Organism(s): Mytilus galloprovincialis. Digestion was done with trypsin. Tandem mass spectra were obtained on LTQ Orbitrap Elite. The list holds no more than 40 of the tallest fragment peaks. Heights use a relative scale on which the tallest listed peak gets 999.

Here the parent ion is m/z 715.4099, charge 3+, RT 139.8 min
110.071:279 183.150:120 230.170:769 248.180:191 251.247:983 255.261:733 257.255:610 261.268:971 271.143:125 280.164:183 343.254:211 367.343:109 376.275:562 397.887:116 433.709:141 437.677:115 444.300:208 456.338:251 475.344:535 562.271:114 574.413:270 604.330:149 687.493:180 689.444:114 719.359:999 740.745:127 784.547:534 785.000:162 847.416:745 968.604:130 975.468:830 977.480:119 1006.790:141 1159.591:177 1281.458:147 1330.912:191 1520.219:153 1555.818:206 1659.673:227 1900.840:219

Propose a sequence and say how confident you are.
1. [TMT6plex]-ITC[Carbamidomethyl]DQQLANSPLVVK[TMT6plex] | firm

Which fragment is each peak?
376.28: y1; 475.34: y2; 574.41: y3; 687.49: y4; 784.55: y5; 343.25: b1; 444.30: b2; 604.33: b3; 719.36: b4; 847.42: b5; 975.47: b6; 1159.59: b8; 968.60: y7-NH3; 230.17: whole tag

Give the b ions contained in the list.
b1, b2, b3, b4, b5, b6 and b8.

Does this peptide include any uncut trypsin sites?
No.